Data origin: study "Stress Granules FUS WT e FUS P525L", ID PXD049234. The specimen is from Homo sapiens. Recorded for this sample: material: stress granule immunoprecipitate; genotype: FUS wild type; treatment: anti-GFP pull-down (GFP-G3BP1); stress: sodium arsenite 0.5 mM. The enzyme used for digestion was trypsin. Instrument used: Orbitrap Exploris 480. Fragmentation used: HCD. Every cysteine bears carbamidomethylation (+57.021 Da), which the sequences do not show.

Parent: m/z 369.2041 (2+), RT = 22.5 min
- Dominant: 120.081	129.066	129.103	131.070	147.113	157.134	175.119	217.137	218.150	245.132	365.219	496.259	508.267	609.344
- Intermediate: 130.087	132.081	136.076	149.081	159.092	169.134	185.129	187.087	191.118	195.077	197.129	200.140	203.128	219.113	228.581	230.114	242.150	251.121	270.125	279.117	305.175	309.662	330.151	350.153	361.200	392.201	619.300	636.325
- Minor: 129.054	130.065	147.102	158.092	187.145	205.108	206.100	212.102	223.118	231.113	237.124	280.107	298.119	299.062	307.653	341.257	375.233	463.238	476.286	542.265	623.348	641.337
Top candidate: GALMFAK (high)
Modifications: none
Molecular formula: C34H56N8O8S
Calculated mass: 736.3942 Da
Precursor mass error: -0.7 ppm
Matched intensity: 66%
Cleavages seen: 5 of 6
Source protein: Synaptopodin-2 (SYNPO2, Q9UMS6)
Location: 491-497
Protein's organism: Homo sapiens
Observed mass: 736.394 Da
Fragment ions: 120.081 is immonium F, 129.066 is b2, 129.103 is y1-H2O, 130.087 is y1-NH3, 147.113 is y1, 157.134 is int. AL-CO, 185.129 is int. AL, 191.118 is int. FA-CO, 200.140 is y2-H2O, 217.137 is int. LM-CO, 218.150 is y2, 219.113 is int. FA, 242.150 is b3, 245.132 is int. LM, 251.121 is int. MF-CO, 279.117 is int. MF, 305.175 is y5²⁺, 350.153 is int. MFA, 365.219 is y3, 392.201 is int. LMF, 463.238 is int. ALMF, 496.259 is y4, 609.344 is y5